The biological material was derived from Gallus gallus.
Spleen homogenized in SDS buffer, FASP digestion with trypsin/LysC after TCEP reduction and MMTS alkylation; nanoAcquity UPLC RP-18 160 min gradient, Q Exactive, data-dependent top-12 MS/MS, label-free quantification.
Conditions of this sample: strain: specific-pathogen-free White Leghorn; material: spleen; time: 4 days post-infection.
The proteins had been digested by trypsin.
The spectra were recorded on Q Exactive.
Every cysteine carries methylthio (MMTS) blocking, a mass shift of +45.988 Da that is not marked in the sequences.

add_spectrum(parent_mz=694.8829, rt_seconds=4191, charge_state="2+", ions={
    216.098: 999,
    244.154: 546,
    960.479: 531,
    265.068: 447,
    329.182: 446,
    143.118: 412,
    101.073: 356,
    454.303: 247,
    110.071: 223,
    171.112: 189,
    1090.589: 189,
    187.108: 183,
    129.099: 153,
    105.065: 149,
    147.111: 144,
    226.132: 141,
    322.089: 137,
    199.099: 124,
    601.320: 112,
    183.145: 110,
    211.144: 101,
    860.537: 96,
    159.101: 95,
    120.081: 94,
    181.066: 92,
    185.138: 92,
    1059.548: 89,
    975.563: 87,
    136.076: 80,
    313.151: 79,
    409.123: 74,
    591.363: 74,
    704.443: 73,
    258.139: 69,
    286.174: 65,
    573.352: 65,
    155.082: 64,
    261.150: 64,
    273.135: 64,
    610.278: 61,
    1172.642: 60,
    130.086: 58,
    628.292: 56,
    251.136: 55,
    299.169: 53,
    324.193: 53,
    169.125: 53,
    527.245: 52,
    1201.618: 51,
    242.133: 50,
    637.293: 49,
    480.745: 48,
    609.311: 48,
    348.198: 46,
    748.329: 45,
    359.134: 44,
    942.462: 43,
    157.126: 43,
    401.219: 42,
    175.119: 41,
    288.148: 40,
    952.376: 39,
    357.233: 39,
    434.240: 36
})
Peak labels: [(110.071, "imm H"), (130.086, "y1-NH3"), (143.118, "a2"), (147.111, "y1"), (171.112, "b2"), (299.169, "b3"), (454.303, "y4"), (591.363, "y5"), (601.320, "y11-NH3++"), (704.443, "y6"), (860.537, "y8"), (975.563, "y9"), (1090.589, "y10"), (1201.618, "y11-NH3")]
Leading candidate: GLQDDGVLHPLPK (prob. 99%)
Mods: none; Theoretical neutral mass: 1387.7460 Da; Precursor error: +3.8 ppm; Backbone bonds with an ion: 8 of 12; Source protein: Phosphoenolpyruvate carboxykinase [GTP], mitochondrial (PCK2, P21642); Residues: 77-89; Neutral mass: 1387.751 Da; Order taken from the database: G1-L2, G6-V7, P10-P12